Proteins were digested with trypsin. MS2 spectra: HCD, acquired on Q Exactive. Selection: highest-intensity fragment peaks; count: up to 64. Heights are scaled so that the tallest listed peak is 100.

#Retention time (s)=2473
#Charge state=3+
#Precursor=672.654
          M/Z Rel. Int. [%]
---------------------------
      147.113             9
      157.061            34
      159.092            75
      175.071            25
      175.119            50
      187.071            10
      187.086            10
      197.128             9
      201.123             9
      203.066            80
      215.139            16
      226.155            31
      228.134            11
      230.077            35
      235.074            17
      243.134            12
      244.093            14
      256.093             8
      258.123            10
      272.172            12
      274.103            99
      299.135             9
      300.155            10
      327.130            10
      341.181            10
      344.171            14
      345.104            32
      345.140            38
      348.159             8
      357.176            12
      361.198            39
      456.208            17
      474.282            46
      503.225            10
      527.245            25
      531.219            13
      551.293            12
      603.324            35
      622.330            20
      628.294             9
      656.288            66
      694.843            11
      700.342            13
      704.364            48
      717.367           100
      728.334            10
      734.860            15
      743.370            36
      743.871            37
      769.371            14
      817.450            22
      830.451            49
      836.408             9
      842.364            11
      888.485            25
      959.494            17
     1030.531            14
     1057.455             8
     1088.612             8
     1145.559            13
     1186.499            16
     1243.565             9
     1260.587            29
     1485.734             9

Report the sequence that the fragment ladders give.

Neutral precursor mass: 2014.940 Da, from m/z 672.654 at charge 3+.

y series from the C-terminal end, starting value H2O + H+ (19.018):
y1 175.119: +156.101 = R
y2 361.198: +186.079 = W
y3 474.282: +113.084 = L/I
y4 603.324: +129.042 = E
y5 717.367: +114.043 = N
y6 830.451: +113.084 = L/I
y7 959.494: +129.043 = E
y8 1030.531: +71.037 = A
y9 1145.559: +115.028 = D
y10 1260.587: +115.028 = D
y12 1485.734: +225.147 = maybe K + P; order not shown
Step from the last y ion to MH+: 530.21 = a gap that this step does not resolve

b series, reading in from the N-terminus, initial value a proton (1.007):
b2 203.066: +202.059 = maybe A + M, or D + S; order not shown
b3 274.103: +71.037 = A
b4 345.140: +71.037 = A
b5 531.219: +186.079 = W
b 1057.455: +526.236 = a gap that this step does not resolve
b 1186.499: +129.044 = E

So far the sequence reads {202.059}AAW{225.147}DDAELNELWR, with masses in place of the unread parts. Leu and Ile weigh the same, so both are written L.

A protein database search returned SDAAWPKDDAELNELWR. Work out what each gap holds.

SD accounts for the 202.059 gap (calc. 202.059).
PK accounts for the 225.147 gap (calc. 225.148).
Total: 2014.938 Da calculated, 2014.940 Da from the precursor.

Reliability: 99%
Annotation:
159.092 → imm. W
175.071 → a2
175.119 → y1
187.071 → internal-DA
203.066 → b2
215.139 → internal-EL-CO
226.155 → internal-PK
228.134 → internal-LN
243.134 → internal-EL
244.093 → internal-NE
256.093 → b3-H2O
258.123 → internal-AW
274.103 → b3
327.130 → b4-H2O
341.181 → internal-PKD
344.171 → y2-NH3
345.140 → b4
357.176 → internal-ELN
361.198 → y2
456.208 → internal-PKDD
474.282 → y3
503.225 → a5
527.245 → internal-PKDDA
531.219 → b5
603.324 → y4
656.288 → internal-PKDDAE
694.843 → y11^2
700.342 → y5-NH3
717.367 → y5
734.860 → y12-NH3^2
743.370 → y12^2
743.871 → y12^2 isotope
830.451 → y6
836.408 → y13^2
959.494 → y7
1030.531 → y8
1057.455 → b10
1145.559 → y9
1186.499 → b11
1243.565 → y10-NH3
1260.587 → y10
1485.734 → y12